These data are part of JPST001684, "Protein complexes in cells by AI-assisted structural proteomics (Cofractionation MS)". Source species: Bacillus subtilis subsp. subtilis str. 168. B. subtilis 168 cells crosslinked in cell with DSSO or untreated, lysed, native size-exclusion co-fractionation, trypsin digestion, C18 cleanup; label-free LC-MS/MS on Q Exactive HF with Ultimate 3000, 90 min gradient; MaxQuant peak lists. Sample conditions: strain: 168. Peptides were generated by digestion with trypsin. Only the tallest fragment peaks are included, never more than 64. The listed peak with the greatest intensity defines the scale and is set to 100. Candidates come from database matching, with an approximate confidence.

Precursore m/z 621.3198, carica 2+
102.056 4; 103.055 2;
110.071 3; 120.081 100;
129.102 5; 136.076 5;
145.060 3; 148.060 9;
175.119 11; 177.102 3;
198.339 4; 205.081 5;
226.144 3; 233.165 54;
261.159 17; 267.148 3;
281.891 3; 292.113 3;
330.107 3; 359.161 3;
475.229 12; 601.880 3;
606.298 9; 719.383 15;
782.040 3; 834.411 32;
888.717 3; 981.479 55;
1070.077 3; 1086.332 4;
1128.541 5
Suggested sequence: LFFDINW[Dioxidation]VR
P(correct): 0.85
Chemical formula: C60H84N14O15
Monoisotopic mass: 1240.6241 Da
Mass error: +0.8 ppm
Share of listed intensity explained: 80%
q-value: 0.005
Protein: Aerobic glycerol-3-phosphate dehydrogenase (glpD, P18158)
Location: 506-514
Protein's organism: Bacillus subtilis
Precursor neutral mass: 1240.625 Da
Order not shown by the fragments: N6-V8
Ion assignments: imm F = 120.08, y1 = 175.12, a2 = 233.17, b2 = 261.16, y3-17 = 475.23, y4 = 606.30, y5 = 719.38, y6 = 834.41, y7 = 981.48, y8 = 1128.54